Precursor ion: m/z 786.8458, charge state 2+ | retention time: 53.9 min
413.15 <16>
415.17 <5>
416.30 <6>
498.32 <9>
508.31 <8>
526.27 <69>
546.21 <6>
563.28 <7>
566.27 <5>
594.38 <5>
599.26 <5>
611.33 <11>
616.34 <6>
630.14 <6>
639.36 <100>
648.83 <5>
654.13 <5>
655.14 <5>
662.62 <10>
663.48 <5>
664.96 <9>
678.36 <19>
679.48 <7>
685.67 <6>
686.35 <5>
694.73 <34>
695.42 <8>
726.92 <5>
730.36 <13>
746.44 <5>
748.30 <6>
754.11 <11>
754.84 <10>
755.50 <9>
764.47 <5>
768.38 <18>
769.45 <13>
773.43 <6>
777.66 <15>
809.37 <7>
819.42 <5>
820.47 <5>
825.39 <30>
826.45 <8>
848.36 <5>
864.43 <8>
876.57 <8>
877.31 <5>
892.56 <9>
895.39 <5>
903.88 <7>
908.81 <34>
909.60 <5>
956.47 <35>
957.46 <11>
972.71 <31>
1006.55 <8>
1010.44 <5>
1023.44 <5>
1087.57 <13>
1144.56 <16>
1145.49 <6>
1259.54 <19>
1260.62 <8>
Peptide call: LAEDGMMFDM[Oxidation]LQR
Probability correct: 99%
Runners-up: none found
Modifications: oxidation on M10; Chemical formula: C65H105N17O22S3; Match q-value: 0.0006; Precursor neutral mass: 1571.677 Da
Fragment annotation:
y_6^2+ 413.15
y_3 416.30
y_4-NH3 546.21
y_4 563.28
b_6-H2O 599.26
y_5 678.36
y_5 iso1 679.48
y_11^2+ 694.73
b_7-H2O or y_12^2+ 730.36
b_7 748.30
y_6 825.39
y_6 iso1 826.45
b_8-H2O 877.31
b_8 895.39
y_7 956.47
y_7 iso1 957.46
b_9 1010.44
y_8 1087.57
y_9 1144.56
y_9 iso1 1145.49
y_10 1259.54
y_10 iso1 1260.62

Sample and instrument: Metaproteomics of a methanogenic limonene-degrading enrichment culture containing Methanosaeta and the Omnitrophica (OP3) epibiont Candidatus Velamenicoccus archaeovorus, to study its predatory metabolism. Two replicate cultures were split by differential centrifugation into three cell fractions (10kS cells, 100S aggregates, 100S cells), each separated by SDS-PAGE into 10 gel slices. Conditions of this sample: run type: fraction series; organism: Methanosaeta and Candidatus Velamenicoccus archaeovorus (enrichment culture); material: cells; medium: methanogenic medium with limonene as carbon source; fraction: gel slice 10. The protein sample was treated with trypsin for digestion. Fragment spectra were generated by CID and measured on LTQ Orbitrap Velos. Expect fragment mass errors of up to 0.5 m/z.